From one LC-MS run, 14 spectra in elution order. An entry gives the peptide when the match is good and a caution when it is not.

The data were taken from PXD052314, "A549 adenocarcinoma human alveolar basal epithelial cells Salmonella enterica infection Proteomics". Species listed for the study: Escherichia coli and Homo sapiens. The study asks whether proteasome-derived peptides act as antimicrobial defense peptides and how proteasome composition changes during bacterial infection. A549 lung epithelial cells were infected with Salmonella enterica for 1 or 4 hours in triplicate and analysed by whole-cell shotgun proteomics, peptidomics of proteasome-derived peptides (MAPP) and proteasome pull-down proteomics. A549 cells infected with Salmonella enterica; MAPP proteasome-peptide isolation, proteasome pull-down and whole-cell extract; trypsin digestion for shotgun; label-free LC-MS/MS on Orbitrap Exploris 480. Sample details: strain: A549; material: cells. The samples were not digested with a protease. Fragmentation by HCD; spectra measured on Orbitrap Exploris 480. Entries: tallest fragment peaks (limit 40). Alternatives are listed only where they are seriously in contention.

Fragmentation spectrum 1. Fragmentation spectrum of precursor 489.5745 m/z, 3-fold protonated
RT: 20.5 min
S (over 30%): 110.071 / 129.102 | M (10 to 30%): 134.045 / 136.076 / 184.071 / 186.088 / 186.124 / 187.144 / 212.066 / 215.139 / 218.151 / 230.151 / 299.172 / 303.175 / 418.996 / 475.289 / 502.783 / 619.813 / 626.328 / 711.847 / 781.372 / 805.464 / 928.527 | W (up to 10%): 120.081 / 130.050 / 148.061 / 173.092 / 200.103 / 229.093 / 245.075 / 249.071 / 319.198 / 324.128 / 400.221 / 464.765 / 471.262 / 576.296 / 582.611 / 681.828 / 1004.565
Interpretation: NNSM(ox)AQAMKGVTKA, 0.99
Mass error: -0.0 ppm
Share of listed intensity explained: 18%
Taxon: Homo sapiens
Measured neutral mass: 1465.702 Da
Assignments: y2 (218.151) | y3 (319.198) | y5 (475.289) | y8 (805.464) | y10 (1004.565) | y10^2+ (502.783) | y11^2+ (576.296) | y12^2+ (619.813) | b2 (229.093) | b2-NH3 (212.066)

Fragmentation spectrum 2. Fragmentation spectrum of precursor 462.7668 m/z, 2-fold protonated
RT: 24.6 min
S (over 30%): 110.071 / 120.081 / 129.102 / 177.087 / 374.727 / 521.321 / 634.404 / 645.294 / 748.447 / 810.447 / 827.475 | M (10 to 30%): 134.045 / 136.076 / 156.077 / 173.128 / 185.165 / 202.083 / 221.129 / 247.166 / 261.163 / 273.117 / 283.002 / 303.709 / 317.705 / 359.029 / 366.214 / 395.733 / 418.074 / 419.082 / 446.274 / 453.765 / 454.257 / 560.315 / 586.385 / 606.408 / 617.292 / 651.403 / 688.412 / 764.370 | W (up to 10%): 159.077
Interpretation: PPRAVINSA, 0.99
Mass error: +0.2 ppm
Share of listed intensity explained: 44%
Taxon: Homo sapiens
Measured neutral mass: 923.519 Da
Assignments: y2 (177.087) | y8 (827.475) | b5 (521.321) | b5^2+ (261.163) | b6 (634.404) | b6^2+ (317.705) | b7 (748.447) | b7^2+ (374.727) | y2-H2O (159.077) | y3-H2O (273.117) | y8-NH3 (810.447) | b7-NH3^2+ (366.214) | a6 (606.408) | prec-H2O^2+ (453.765) | prec-NH3^2+ (454.257) | int NS (202.083)

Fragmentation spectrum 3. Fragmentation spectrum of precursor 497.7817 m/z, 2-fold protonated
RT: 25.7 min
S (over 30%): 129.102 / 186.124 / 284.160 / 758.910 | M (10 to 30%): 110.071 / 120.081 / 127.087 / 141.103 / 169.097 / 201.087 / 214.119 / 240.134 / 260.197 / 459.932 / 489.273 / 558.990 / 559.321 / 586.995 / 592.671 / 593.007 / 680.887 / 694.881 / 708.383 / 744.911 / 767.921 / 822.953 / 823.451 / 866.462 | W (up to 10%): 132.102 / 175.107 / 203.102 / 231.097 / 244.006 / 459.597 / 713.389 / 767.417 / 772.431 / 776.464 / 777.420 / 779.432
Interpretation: KSLKFATEA, 0.90
Mass error: -0.7 ppm
Share of listed intensity explained: 13%
Taxon: Homo sapiens
Measured neutral mass: 993.549 Da
Assignments: y7 (779.432) | y8 (866.462) | b7 (776.464) | y2-H2O (201.087) | prec-NH3^2+ (489.273) | immonium F (120.081)

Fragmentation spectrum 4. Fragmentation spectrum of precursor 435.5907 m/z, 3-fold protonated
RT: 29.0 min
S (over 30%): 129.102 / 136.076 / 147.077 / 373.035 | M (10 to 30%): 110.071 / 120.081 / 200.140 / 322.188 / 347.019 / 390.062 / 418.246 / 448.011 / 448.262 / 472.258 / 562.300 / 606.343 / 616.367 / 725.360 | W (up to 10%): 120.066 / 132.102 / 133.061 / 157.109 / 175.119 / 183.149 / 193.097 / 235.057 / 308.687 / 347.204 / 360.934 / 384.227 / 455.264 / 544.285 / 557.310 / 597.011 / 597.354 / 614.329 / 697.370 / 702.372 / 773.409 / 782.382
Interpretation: KVFDAKPSAKTL, 0.60
Measured neutral mass: 1303.750 Da
Assignments: y1 (132.102) | y6 (616.367) | y6^2+ (308.687) | b4-H2O (472.258) | b5-NH3 (544.285) | immonium F (120.081)

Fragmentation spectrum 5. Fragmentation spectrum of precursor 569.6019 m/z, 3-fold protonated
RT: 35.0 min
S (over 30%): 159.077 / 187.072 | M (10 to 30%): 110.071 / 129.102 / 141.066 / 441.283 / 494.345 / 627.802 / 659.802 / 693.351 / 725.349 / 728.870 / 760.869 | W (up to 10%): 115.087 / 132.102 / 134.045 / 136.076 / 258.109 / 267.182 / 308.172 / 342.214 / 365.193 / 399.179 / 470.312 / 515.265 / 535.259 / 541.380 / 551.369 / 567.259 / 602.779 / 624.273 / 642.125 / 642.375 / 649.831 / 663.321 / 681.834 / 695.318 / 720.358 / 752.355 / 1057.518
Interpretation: DAASYQRLNSHM(ox)NAL, 0.90
Mass error: -0.2 ppm
Share of listed intensity explained: 56%
Taxon: Homo sapiens
Measured neutral mass: 1705.784 Da
Assignments: y1 (132.102) | y11^2+ (681.834) | y12^2+ (725.349) | y13^2+ (760.869) | b2 (187.072) | b3 (258.109) | y11-CH4SO^2+ (649.831) | y12-CH4SO^2+ (693.351) | y13-CH4SO^2+ (728.870) | y13-NH3^2+ (752.355) | a2 (159.077) | int SYQR (535.259) | immonium H (110.071) | immonium Y (136.076)

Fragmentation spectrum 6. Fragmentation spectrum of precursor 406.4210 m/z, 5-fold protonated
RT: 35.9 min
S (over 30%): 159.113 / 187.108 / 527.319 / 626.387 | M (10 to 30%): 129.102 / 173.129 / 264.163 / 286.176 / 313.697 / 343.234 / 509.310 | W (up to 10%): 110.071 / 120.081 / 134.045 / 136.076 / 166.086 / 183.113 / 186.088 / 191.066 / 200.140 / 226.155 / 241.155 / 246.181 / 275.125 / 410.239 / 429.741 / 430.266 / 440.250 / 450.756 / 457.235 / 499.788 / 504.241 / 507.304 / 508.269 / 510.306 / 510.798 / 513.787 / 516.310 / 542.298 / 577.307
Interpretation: ANLGEHEFVEEKTKVAKV, 0.90
Mass error: -0.1 ppm
Share of listed intensity explained: 16%
Taxon: Homo sapiens
Measured neutral mass: 2027.069 Da
Assignments: y2 (246.181) | y3^2+ (159.113) | y9^2+ (516.310) | y15^3+ (577.307) | b2 (186.088) | y9-H2O^2+ (507.304) | immonium H (110.071) | immonium F (120.081)

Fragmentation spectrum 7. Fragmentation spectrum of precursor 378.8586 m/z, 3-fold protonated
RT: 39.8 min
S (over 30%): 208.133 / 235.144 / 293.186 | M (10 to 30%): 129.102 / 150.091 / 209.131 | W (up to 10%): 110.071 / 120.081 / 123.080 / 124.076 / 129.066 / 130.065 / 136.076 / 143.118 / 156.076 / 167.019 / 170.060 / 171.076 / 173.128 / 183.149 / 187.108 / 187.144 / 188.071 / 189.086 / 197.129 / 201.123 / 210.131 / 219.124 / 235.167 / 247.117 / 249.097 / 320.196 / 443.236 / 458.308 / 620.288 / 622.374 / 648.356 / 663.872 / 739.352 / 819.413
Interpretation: TDVAKGMHYL, 0.60
Measured neutral mass: 1133.554 Da
Assignments: y5 (620.288) | y7 (819.413) | a2 (189.086) | immonium H (110.071) | immonium Y (136.076)

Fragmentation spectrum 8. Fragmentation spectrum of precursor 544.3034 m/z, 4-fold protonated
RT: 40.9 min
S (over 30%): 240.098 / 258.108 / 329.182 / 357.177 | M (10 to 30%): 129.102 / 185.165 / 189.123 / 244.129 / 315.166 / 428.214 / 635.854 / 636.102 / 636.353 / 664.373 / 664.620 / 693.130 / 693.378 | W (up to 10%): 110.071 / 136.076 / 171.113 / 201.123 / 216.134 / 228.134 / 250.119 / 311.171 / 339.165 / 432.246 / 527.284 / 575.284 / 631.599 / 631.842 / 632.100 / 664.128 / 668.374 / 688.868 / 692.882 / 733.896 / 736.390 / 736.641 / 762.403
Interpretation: ATALKDVVKVGAVDADKHHSL, 0.60
Measured neutral mass: 2173.184 Da
Assignments: y5^2+ (311.171) | y11^2+ (575.284) | y13^2+ (688.868) | b3 (244.129) | y2-H2O (201.123) | a3 (216.134) | immonium H (110.071)

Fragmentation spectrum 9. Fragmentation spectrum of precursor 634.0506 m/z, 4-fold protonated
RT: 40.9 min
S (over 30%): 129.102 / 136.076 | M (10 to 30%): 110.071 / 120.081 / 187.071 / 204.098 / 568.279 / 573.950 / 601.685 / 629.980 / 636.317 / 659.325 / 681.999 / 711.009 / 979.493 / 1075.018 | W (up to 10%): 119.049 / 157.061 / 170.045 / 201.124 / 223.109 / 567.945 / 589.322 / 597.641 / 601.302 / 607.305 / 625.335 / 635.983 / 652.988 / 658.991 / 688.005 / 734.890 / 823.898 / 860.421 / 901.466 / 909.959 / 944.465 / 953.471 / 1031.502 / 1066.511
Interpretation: KPGQFIHTNWTGHGGTVSSSSYNA, 0.60
Measured neutral mass: 2532.173 Da
Assignments: y2 (204.098) | b16^2+ (860.421) | b16^3+ (573.950) | b17^2+ (909.959) | b18^2+ (953.471) | b18^3+ (635.983) | y2-NH3 (187.071) | b18-H2O^2+ (944.465) | b20-H2O^2+ (1031.502) | b21-H2O^2+ (1075.018) | int TV (201.124) | immonium H (110.071) | immonium F (120.081) | immonium Y (136.076) | b18^3+ isotope (636.317)

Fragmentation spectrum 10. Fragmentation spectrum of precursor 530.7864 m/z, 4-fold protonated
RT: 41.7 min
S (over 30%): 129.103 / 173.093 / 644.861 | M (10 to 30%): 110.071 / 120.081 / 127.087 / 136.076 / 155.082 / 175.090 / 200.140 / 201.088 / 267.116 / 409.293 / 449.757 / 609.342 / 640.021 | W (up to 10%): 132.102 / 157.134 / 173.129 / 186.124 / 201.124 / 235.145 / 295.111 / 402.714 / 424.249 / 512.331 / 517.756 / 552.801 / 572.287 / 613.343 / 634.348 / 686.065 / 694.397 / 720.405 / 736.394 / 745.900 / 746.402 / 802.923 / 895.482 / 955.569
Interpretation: AMKGKNCVAIAADRRFGIQA, 0.90
Mass error: +1.0 ppm
Share of listed intensity explained: 33%
Taxon: Homo sapiens
Measured neutral mass: 2119.116 Da
Assignments: y7^2+ (424.249) | y10^2+ (552.801) | y11^2+ (609.342) | y12^2+ (644.861) | y13^2+ (694.397) | y14^2+ (745.900) | y15^2+ (802.923) | y18^3+ (640.021) | y2-NH3 (201.088) | a2 (175.090) | immonium F (120.081) | y14^2+ isotope (746.402)

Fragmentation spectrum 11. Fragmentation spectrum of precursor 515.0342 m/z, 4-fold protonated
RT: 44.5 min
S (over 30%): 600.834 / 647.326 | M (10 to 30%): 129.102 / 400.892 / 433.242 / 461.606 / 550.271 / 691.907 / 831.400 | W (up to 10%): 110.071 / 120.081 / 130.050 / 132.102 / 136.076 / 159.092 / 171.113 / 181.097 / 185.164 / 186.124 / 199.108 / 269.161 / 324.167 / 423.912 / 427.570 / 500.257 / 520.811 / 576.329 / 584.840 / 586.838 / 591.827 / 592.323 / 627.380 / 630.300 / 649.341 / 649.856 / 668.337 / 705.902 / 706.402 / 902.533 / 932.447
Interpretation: (ac)-SQFKRQRINPLPGGRNF, 0.90
Mass error: -0.1 ppm
Share of listed intensity explained: 61%
Taxon: Homo sapiens
Measured neutral mass: 2056.108 Da
Assignments: y5 (550.271) | y6 (647.326) | y6^2+ (324.167) | b1 (130.050) | b9^2+ (600.834) | b9^3+ (400.892) | b10^3+ (433.242) | b11^2+ (705.902) | y6-NH3 (630.300) | b9-H2O^2+ (591.827) | b9-NH3^2+ (592.323) | immonium F (120.081) | b11^2+ isotope (706.402)

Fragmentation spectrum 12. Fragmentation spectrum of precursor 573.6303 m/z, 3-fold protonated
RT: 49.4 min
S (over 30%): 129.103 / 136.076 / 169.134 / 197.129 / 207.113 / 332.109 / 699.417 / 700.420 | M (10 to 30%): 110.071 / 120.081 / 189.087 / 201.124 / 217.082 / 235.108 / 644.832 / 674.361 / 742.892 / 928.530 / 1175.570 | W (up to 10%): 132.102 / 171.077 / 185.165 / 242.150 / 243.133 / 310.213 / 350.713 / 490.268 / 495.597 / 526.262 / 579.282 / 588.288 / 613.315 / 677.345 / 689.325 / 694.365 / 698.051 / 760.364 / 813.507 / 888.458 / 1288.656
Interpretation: YAPVISAEKAYHEQL, 0.99
Mass error: +0.9 ppm
Share of listed intensity explained: 41%
Measured neutral mass: 1717.869 Da
Assignments: y1 (132.102) | y4 (526.262) | y5 (689.325) | y6 (760.364) | y7 (888.458) | y10 (1175.570) | y10^2+ (588.288) | y11 (1288.656) | y11^2+ (644.832) | y12^2+ (694.365) | y13^2+ (742.892) | y13^3+ (495.597) | b2 (235.108) | y2-H2O (242.150) | y2-NH3 (243.133) | y10-H2O^2+ (579.282) | a2 (207.113) | int PVI (310.213) | immonium H (110.071) | immonium Y (136.076)

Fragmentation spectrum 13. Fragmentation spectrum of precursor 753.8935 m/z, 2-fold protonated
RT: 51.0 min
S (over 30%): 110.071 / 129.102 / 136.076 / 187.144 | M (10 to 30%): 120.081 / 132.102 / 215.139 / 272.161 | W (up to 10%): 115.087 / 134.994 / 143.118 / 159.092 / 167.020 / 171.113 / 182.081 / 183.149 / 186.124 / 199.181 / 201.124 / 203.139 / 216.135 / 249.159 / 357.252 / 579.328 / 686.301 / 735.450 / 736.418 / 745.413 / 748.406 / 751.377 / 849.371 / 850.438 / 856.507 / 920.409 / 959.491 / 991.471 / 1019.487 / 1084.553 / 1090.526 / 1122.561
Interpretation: TLGLYGKDQQEAAL, 0.90
Mass error: -0.1 ppm
Share of listed intensity explained: 28%
Taxon: Homo sapiens
Measured neutral mass: 1505.772 Da
Assignments: y1 (132.102) | y2 (203.139) | b2 (215.139) | b3 (272.161) | a2 (187.144) | immonium Y (136.076)

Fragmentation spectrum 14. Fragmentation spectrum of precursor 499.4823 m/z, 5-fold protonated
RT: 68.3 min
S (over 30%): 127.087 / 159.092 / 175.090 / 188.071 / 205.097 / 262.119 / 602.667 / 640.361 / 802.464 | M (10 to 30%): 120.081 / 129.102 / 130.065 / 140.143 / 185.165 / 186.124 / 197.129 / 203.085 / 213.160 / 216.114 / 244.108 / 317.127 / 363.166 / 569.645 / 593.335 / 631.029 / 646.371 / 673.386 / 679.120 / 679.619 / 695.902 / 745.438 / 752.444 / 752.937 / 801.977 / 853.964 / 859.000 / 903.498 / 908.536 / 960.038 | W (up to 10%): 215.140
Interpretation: AMNVGKARGFFKKGDVVIVLTGW, 0.90
Mass error: +1.0 ppm
Share of listed intensity explained: 58%
Taxon: Homo sapiens
Measured neutral mass: 2492.375 Da
Assignments: y1 (205.097) | y2 (262.119) | y3 (363.166) | b2 (203.085) | b3 (317.127) | b16^2+ (853.964) | b16^3+ (569.645) | b17^2+ (903.498) | b17^3+ (602.667) | b18^2+ (960.038) | b18^3+ (640.361) | b19^3+ (673.386) | y2-H2O (244.108) | a2 (175.090) | int VI-CO (185.165) | int GK (186.124) | int LT-H2O (197.129) | int VI (213.160) | int LT (215.140) | immonium F (120.081) | immonium W (159.092)